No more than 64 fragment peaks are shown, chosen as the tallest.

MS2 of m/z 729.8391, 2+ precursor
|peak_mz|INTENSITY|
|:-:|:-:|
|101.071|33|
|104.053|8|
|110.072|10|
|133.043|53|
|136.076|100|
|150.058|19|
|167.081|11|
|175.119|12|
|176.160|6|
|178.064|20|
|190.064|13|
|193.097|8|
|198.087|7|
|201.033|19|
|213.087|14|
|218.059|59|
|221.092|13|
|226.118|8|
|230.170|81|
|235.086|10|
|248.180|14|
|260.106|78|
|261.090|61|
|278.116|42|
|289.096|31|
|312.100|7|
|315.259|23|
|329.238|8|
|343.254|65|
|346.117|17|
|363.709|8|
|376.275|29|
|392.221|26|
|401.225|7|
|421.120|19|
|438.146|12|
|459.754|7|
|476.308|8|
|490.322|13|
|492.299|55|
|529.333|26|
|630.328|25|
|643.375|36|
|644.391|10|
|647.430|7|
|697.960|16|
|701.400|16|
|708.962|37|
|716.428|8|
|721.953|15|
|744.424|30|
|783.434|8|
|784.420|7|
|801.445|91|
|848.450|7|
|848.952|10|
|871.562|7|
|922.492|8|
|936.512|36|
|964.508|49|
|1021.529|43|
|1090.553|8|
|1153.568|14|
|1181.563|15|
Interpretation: [+229.1629]-LWNTGYGC[+57.0215]QM
Chance of being right: 99%
Competing matches: none close
Modifications: a TMT 6/10/11-plex tag on the N-terminus and carbamidomethylation on C8 | Molecular formula: C61[13C]4H96N15[15N]O18S2 | Precursor mass error: +0.1 ppm | Cleavages seen: 9 of 9 | Neutral mass: 1457.664 Da | Peptide ends: one end was not made by the enzyme
Annotated peaks: imm Y at 136.076; b5 at 801.445; tag ion at 230.170; y2-H2O at 260.106; b1 at 343.254; y2-NH3 at 261.090; GC[+57.0215] internal at 218.059; imm C(cam) at 133.043; b6 at 964.508; b7 at 1021.529; y2 at 278.116; b3 at 643.375; a6 at 936.512; imm Q at 101.071; C[+57.0215]Q internal at 289.096; b4 at 744.424; b2 at 529.333; a1 at 315.259; y3-NH3 at 421.120; y1 at 150.058; GC[+57.0215]Q internal at 346.117; b8 at 1181.563; a8 at 1153.568; GY internal at 221.092; GC[+57.0215]-CO internal at 190.064; y3 at 438.146; a4 at 716.428; imm M at 104.053; GY-CO internal at 193.097; b5-H2O at 783.434; b5-NH3 at 784.420

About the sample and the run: The sample derives from Oceanidesulfovibrio marinus. Sample details: run type: fraction series; strain: CS1; material: cells. Protease used: trypsin. Tandem mass spectra were obtained on Q Exactive Plus by means of HCD fragmentation.